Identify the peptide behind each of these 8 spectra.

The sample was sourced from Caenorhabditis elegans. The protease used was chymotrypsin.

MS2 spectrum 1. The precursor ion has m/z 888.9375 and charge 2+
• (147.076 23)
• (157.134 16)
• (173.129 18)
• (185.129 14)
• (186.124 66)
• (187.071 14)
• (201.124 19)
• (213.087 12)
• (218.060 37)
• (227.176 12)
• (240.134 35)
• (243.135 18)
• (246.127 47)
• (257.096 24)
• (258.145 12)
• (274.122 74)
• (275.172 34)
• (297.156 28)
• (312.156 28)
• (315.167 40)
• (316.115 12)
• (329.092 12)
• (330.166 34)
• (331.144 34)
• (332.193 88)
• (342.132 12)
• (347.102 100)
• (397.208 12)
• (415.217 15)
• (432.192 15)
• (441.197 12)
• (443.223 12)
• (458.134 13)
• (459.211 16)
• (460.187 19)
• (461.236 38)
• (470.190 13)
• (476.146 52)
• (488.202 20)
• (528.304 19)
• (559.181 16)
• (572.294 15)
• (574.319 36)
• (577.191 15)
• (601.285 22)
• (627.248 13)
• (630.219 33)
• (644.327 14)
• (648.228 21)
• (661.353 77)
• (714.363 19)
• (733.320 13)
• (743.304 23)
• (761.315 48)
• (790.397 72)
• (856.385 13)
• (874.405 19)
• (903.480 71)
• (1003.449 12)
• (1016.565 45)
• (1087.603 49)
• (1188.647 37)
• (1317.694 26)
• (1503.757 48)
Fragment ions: 147.076 = y_1 +Q, 275.172 = y_2 +K, 332.193 = y_3 +G, 461.236 = y_4 +E, 574.319 = y_5 +L, 661.353 = y_6 +S, 790.397 = y_7 +E, 903.480 = y_8 +I, 1016.565 = y_9 +L, 1087.603 = y_10 +A, 1188.647 = y_11 +T, 1317.694 = y_12 +E, 1503.757 = y_14 +GE, 274.122 = b_2 +IC[Carbamidomethyl], 331.144 = b_3 +G, 460.187 = b_4 +E, 761.315 = b_7 +ETA, 874.405 = b_8 +L, 258.145 = y_2-NH3, 315.167 = y_3-NH3, 443.223 = y_4-H2O, 644.327 = y_6-NH3, 743.304 = b_7-H2O, 856.385 = b_8-H2O, 246.127 = a_2, 432.192 = a_4, 733.320 = a_7, 157.134 = internal AL-CO, 173.129 = internal SL-CO, 185.129 = internal AL, 186.124 = internal GK, 187.071 = internal GE, 201.124 = internal SL, 218.060 = internal C[Carbamidomethyl]G, 227.176 = internal LI, 243.135 = internal IE, 312.156 = internal IES-H2O, 316.115 = internal GEE, 329.092 = internal C[Carbamidomethyl]GE-H2O, 330.166 = internal IES, 347.102 = internal C[Carbamidomethyl]GE, 415.217 = internal ETAL, 459.211 = internal ESLE, 476.146 = internal C[Carbamidomethyl]GEE
Possible sequences:
1. IC[Carbamidomethyl]GEETALIESLEGKQ | 99%
Formula: C74H125N19O29S
Intensity explained: 81%
Termini: one end was not made by the enzyme
Order not shown by the fragments: I1-C2

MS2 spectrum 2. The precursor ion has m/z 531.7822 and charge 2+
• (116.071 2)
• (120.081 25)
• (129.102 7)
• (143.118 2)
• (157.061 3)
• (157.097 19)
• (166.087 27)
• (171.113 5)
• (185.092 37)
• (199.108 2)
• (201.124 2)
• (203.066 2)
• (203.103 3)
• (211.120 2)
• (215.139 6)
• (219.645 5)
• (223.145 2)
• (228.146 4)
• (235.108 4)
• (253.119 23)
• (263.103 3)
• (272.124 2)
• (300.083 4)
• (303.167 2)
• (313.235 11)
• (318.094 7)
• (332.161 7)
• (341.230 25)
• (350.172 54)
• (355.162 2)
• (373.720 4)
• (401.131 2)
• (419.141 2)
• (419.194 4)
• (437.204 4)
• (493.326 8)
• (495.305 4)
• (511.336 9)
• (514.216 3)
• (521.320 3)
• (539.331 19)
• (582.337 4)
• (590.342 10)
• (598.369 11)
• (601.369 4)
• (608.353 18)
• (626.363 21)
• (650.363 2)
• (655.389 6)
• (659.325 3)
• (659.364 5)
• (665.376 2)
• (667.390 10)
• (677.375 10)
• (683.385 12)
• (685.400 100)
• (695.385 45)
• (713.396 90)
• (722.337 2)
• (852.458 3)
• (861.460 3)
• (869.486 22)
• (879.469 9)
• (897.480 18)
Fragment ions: 166.087 = y_1 +F, 253.119 = y_2 +S, 350.172 = y_3 +P, 437.204 = y_4 +S, 722.337 = y_7 +PTS, 228.146 = b_2 +RA, 341.230 = b_3 +L, 539.331 = b_5 +PT, 626.363 = b_6 +S, 713.396 = b_7 +S, 897.480 = b_9 +PS, 235.108 = y_2-H2O, 332.161 = y_3-H2O, 419.194 = y_4-H2O, 211.120 = b_2-NH3, 521.320 = b_5-H2O, 608.353 = b_6-H2O, 695.385 = b_7-H2O, 879.469 = b_9-H2O, 313.235 = a_3, 511.336 = a_5, 598.369 = a_6, 685.400 = a_7, 869.486 = a_9, 157.097 = internal SP-CO, 171.113 = internal PT-CO, 185.092 = internal SP, 199.108 = internal PT, 272.124 = internal SSP, 120.081 = F immonium
Possible sequences:
1. RALPTSSPSF | 99%
Formula: C47H75N13O15
Intensity explained: 81%
Termini: one end was not made by the enzyme
Order not shown by the fragments: R1-A2, P4-T5

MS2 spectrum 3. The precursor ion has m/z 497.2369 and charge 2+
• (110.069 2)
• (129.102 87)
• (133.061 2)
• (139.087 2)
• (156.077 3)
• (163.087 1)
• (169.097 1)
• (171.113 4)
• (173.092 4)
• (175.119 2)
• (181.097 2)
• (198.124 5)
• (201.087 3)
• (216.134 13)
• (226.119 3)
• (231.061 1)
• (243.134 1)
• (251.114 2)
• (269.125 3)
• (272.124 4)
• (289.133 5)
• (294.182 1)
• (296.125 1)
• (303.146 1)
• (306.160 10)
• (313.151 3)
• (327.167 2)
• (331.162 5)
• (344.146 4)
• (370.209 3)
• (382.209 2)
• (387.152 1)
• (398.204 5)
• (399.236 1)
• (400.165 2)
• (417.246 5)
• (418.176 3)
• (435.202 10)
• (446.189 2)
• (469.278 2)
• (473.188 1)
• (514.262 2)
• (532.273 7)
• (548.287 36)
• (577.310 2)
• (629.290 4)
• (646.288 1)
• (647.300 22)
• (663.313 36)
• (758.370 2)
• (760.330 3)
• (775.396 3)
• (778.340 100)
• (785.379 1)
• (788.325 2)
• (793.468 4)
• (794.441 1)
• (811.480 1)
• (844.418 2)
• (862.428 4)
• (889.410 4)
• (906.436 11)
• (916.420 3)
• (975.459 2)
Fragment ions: 306.160 = y_2 +RM, 435.202 = y_3 +E, 548.287 = y_4 +I, 663.313 = y_5 +D, 778.340 = y_6 +D, 906.436 = y_7 +K, 216.134 = b_2 +SK, 331.162 = b_3 +D, 446.189 = b_4 +D, 844.418 = b_7 +IER, 289.133 = y_2-NH3, 418.176 = y_3-NH3, 646.288 = y_5-NH3, 760.330 = y_6-H2O, 889.410 = y_7-NH3, 198.124 = b_2-H2O, 313.151 = b_3-H2O, 231.061 = internal DD, 243.134 = internal IE, 344.146 = internal DDI, 399.236 = internal IER, 473.188 = internal DDIE, 514.262 = internal DIER
Possible sequences:
1. SKDDIERM | 99%
Formula: C39H68N12O16S
Intensity explained: 55%
Termini: one end was not made by the enzyme
Order not shown by the fragments: none

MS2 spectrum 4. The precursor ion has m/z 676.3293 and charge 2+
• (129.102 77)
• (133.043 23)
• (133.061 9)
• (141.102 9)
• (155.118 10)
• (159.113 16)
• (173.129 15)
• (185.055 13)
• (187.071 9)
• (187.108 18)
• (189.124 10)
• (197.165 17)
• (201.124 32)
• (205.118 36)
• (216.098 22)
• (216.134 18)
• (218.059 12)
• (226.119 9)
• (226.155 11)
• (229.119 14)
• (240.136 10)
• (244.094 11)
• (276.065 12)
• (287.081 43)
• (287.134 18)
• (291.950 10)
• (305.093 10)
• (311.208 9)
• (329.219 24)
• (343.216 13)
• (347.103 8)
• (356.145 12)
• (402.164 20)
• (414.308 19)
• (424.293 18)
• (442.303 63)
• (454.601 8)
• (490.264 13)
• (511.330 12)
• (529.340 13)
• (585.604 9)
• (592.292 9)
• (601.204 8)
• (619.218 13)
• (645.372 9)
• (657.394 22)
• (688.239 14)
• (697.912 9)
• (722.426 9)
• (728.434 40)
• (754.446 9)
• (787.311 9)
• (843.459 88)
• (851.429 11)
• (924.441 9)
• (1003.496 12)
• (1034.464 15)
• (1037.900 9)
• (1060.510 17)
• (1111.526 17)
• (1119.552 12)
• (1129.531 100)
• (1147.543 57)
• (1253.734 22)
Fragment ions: 205.118 = y_2 +VS, 216.134 = b_2 +KS, 329.219 = b_3 +I, 442.303 = b_4 +I, 529.340 = b_5 +S, 657.394 = b_6 +Q, 728.434 = b_7 +A, 843.459 = b_8 +D, 1003.496 = b_9 +C[Carbamidomethyl], 1060.510 = b_10 +G, 1147.543 = b_11 +S, 187.108 = y_2-H2O, 311.208 = b_3-H2O, 424.293 = b_4-H2O, 511.330 = b_5-H2O, 1129.531 = b_11-H2O, 414.308 = a_4, 1119.552 = a_11, 173.129 = internal SI-CO, 187.071 = internal AD, 201.124 = internal SI, 216.098 = internal SQ, 218.059 = internal C[Carbamidomethyl]G, 276.065 = internal DC[Carbamidomethyl], 287.081 = internal C[Carbamidomethyl]GS-H2O, 287.134 = internal SQA, 305.093 = internal C[Carbamidomethyl]GS, 347.103 = internal ADC[Carbamidomethyl], 402.164 = internal SQAD, 133.043 = C(cam) immonium
Possible sequences:
1. KSIISQADC[Carbamidomethyl]GSVS | 99%
Formula: C54H94N16O22S
Intensity explained: 64%
Termini: one end was not made by the enzyme
Order not shown by the fragments: K1-S2, V12-S13

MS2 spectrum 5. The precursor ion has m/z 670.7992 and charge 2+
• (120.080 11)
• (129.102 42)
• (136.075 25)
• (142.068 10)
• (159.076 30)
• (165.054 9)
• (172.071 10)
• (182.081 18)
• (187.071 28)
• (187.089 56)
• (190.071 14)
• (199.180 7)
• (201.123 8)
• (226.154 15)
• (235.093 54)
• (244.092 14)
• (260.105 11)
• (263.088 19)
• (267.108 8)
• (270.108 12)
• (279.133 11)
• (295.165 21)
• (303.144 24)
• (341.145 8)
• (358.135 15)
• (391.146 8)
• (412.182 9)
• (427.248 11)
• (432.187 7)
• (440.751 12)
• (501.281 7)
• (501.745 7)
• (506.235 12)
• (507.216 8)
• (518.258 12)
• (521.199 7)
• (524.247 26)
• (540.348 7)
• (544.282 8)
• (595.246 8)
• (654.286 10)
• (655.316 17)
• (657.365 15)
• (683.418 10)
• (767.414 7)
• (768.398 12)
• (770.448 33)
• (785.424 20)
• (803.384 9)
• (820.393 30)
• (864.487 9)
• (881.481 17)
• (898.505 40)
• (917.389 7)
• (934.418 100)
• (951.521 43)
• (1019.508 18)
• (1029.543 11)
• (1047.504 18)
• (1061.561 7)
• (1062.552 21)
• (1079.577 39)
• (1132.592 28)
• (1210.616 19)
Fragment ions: 303.144 = y_2 +HF, 432.187 = y_3 +E, 595.246 = y_4 +Y, 820.393 = y_6 +PK, 187.071 = b_2 +DA, 244.092 = b_3 +G, 358.135 = b_4 +N, 521.199 = b_5 +Y, 159.076 = a_2, 120.080 = F immonium, 136.075 = Y immonium
Possible sequences:
1. DAGNYPKYEHF | 95%
Formula: C62H81N15O19
Intensity explained: 17%
Termini: one end was not made by the enzyme
Order not shown by the fragments: D1-A2, P6-K7, H10-F11

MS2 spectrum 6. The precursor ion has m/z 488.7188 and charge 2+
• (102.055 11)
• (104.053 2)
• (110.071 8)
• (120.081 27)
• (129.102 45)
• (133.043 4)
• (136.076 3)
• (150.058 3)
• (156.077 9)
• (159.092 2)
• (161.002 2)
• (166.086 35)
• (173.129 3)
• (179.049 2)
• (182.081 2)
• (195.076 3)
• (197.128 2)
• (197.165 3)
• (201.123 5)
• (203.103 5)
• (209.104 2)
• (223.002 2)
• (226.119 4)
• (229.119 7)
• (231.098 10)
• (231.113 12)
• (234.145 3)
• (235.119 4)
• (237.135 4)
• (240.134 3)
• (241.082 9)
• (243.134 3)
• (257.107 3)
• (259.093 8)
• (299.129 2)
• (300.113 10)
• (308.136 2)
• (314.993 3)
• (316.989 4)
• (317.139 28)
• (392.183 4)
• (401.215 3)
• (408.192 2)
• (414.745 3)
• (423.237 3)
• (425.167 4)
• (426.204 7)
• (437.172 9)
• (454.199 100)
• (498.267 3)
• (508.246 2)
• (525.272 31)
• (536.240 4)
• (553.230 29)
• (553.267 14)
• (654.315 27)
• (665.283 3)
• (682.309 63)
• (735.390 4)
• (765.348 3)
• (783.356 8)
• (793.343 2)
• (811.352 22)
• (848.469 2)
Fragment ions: 166.086 = y_1 +F, 317.139 = b_2 +C[Carbamidomethyl]R, 454.199 = b_3 +H, 553.267 = b_4 +V, 682.309 = b_5 +E, 811.352 = b_6 +E, 299.129 = b_2-H2O, 300.113 = b_2-NH3, 437.172 = b_3-NH3, 536.240 = b_4-NH3, 665.283 = b_5-NH3, 793.343 = b_6-H2O, 133.043 = a_1, 426.204 = a_3, 525.272 = a_4, 654.315 = a_5, 783.356 = a_6, 201.123 = internal VE-CO, 229.119 = internal VE, 231.098 = internal EE-CO, 237.135 = internal HV, 241.082 = internal EE-H2O, 259.093 = internal EE, 102.055 = E immonium, 110.071 = H immonium, 120.081 = F immonium
Possible sequences:
1. C[Carbamidomethyl]RHVEEF | 99%
Formula: C41H61N13O13S
Intensity explained: 70%
Termini: one end was not made by the enzyme
Order not shown by the fragments: C1-R2

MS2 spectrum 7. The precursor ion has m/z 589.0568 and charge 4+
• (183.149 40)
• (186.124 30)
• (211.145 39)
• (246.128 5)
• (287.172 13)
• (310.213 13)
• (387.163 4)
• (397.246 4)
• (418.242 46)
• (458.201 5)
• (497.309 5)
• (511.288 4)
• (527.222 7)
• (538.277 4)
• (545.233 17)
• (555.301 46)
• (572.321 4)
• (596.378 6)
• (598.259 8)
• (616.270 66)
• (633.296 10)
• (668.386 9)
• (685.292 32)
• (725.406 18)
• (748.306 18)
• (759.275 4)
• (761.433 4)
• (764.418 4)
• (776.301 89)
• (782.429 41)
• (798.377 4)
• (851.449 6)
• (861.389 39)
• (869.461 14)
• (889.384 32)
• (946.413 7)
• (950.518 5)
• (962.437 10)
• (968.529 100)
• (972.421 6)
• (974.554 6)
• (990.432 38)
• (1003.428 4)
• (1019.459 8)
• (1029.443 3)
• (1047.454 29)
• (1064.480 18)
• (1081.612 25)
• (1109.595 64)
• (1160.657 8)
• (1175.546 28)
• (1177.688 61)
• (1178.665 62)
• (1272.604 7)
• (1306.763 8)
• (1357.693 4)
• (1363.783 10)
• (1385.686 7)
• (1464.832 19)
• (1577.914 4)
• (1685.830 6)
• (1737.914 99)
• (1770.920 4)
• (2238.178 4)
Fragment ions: 418.242 = y_4, 555.301 = y_5 +H, 668.386 = y_6 +I, 725.406 = y_7 +G, 782.429 = y_8 +G, 869.461 = y_9 +S, 968.529 = y_10 +V, 1081.612 = y_11 +I, 1178.665 = y_12 +P, 1306.763 = y_13 +K, 1363.783 = y_14 +G, 1464.832 = y_15 +T, 1577.914 = y_16 +I, 2238.178 = y_22, 387.163 = b_3 +DRD, 458.201 = b_4 +A, 545.233 = b_5 +S, 616.270 = b_6 +A, 776.301 = b_7 +C[Carbamidomethyl], 889.384 = b_8 +I, 990.432 = b_9 +T, 1047.454 = b_10 +G, 1175.546 = b_11 +K, 1272.604 = b_12 +P, 1385.686 = b_13 +I, 1685.830 = b_17, 538.277 = y_5-NH3, 764.418 = y_8-H2O, 851.449 = y_9-H2O, 950.518 = y_10-H2O, 1160.657 = y_12-H2O, 527.222 = b_5-H2O, 598.259 = b_6-H2O, 759.275 = b_7-NH3, 972.421 = b_9-H2O, 1029.443 = b_10-H2O, 748.306 = a_7, 861.389 = a_8, 962.437 = a_9, 1019.459 = a_10, 1357.693 = a_13, 183.149 = internal PI-CO, 186.124 = internal GK, 211.145 = internal PI, 287.172 = internal TGK, 310.213 = internal PIV, 397.246 = internal PIVS, 511.288 = internal PIVSGG
Possible sequences:
1. DRDASAC[Carbamidomethyl]ITGKPIVSGGIHGRVS | 99%
Formula: C97H165N33O33S
Intensity explained: 75%
Termini: one end was not made by the enzyme
Order not shown by the fragments: R2-D3, G20-S23

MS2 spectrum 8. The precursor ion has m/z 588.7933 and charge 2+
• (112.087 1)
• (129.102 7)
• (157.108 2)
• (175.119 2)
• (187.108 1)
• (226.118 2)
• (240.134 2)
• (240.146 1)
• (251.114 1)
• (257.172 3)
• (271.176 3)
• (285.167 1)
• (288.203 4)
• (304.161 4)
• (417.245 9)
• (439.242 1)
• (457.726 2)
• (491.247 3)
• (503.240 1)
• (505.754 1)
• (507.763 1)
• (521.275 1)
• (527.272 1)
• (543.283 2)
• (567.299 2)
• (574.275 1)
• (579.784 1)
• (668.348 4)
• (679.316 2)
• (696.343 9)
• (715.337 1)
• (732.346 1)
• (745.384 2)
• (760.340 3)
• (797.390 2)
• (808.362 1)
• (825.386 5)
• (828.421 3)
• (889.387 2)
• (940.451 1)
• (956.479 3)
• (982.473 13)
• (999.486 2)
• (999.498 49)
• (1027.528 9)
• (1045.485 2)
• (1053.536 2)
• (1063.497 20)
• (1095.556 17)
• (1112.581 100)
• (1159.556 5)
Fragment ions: 288.203 = y_2 +RL, 417.245 = y_3 +E, 745.384 = y_6 +AQE, 285.167 = b_2 +RQ, 503.240 = b_4 +M[Oxidation]A, 760.340 = b_6 +QE, 889.387 = b_7 +E, 1045.485 = b_8 +R, 271.176 = y_2-NH3, 828.421 = y_7-CH4SO, 956.479 = y_8-CH4SO, 439.242 = b_4-CH4SO, 567.299 = b_5-CH4SO, 696.343 = b_6-CH4SO, 825.386 = b_7-CH4SO, 257.172 = a_2, 732.346 = a_6, 579.784 = p-H2O^2+, 112.087 = R-NH3 immonium
Possible sequences:
1. RQM[Oxidation]AQEERL | 90%
Formula: C46H81N17O17S
Intensity explained: 18%
Termini: one end was not made by the enzyme
Order not shown by the fragments: R1-Q2, Q5-E6